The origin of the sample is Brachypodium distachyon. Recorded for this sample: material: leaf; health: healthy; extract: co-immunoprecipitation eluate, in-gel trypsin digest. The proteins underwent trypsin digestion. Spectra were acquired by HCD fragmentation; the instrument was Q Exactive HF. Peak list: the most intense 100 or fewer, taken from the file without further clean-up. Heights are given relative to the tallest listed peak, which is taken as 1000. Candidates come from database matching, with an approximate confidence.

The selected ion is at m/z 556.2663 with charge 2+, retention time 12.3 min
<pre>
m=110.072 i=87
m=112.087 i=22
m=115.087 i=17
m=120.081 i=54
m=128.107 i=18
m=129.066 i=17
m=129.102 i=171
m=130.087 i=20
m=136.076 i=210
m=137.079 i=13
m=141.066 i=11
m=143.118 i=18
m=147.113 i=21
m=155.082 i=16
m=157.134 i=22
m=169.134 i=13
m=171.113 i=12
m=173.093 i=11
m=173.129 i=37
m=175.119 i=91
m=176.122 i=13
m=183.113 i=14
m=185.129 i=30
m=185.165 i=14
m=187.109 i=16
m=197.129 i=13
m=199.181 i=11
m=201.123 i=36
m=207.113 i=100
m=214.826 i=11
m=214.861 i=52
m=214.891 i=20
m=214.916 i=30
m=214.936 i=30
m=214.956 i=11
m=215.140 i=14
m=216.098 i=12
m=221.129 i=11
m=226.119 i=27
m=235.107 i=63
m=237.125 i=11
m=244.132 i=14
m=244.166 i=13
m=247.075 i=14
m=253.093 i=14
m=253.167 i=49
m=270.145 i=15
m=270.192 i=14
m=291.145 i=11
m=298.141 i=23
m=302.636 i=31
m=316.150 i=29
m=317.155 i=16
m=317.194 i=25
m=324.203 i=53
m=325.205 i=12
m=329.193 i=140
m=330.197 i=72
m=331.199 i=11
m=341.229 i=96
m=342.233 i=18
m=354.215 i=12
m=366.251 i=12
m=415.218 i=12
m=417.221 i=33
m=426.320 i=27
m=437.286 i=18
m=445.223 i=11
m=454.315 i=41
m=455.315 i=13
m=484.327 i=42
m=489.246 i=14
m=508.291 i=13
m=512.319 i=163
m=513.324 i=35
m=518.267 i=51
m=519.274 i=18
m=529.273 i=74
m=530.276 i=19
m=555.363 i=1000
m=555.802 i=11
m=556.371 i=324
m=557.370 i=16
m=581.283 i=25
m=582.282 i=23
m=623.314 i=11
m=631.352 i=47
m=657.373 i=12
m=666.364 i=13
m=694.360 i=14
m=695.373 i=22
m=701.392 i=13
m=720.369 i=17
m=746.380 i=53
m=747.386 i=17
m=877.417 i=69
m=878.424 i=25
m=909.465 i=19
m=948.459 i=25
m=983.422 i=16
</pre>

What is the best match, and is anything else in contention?
YAMDLTGQGR (99%)

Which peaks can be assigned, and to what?
immonium R-17 112.087, immonium Y 136.076, immonium Y+i 137.079, y1 175.119, y1+i 176.122, a2 207.113, b2 235.107, y4 417.221, y5 518.267, y5+i 519.274, y6 631.352, y7 746.380, y7+i 747.386, y8 877.417, y8+i 878.424, y9 948.459

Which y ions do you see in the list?
y1, y4, y5, y6, y7, y8 and y9.

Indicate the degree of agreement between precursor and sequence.
Error in ppm: +4.7 (calculated m/z 556.2637).

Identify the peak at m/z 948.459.
That peak, m/z 948.459, is y9: the last 9 residues (AMDLTGQGR), charge 1+.